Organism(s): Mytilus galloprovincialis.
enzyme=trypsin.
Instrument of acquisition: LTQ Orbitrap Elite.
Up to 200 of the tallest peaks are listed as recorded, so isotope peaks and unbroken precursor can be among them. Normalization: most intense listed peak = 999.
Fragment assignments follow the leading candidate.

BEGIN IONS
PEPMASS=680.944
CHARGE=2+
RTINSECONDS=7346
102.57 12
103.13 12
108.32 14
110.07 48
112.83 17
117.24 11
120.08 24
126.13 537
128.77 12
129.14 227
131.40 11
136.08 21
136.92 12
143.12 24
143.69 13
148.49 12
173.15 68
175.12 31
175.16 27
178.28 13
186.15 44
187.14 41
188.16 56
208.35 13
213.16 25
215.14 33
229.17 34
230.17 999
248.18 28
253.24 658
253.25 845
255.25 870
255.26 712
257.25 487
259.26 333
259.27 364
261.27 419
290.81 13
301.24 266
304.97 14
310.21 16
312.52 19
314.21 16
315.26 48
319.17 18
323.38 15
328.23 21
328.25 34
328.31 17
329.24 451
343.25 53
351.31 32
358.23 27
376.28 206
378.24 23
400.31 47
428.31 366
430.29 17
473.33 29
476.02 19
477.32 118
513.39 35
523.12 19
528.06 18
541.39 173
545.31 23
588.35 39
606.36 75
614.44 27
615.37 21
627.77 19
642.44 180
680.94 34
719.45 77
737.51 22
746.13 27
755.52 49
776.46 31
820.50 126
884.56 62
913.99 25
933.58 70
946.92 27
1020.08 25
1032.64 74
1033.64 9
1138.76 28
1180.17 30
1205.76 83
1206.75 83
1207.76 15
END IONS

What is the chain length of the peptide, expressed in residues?
Its length is 8 residues.

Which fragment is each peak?
376.28	y1
477.32	y2
606.36	y3
719.45	y4
820.50	y5
933.58	y6
1032.64	y7
329.24	b1
428.31	b2
541.39	b3
642.44	b4
755.52	b5
884.56	b6
588.35	y3-H2O
737.51	b5-H2O
301.24	a1
400.31	a2
513.39	a3
614.44	a4
680.94	precursor(2+)
314.21	internal VLT
230.17	tag ion
126.13	reporter ion
129.14	reporter ion
1033.64	y7 M+1

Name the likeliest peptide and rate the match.
(tmt)-VVLTLETK(tmt) (firm)

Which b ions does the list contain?
b1, b2, b3, b4, b5 and b6.

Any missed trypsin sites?
It has none.

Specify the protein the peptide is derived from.
inositol-polyphosphate 5-phosphatase (MGAL_10B018931, A0A8B6CRK3), residues 271 to 278.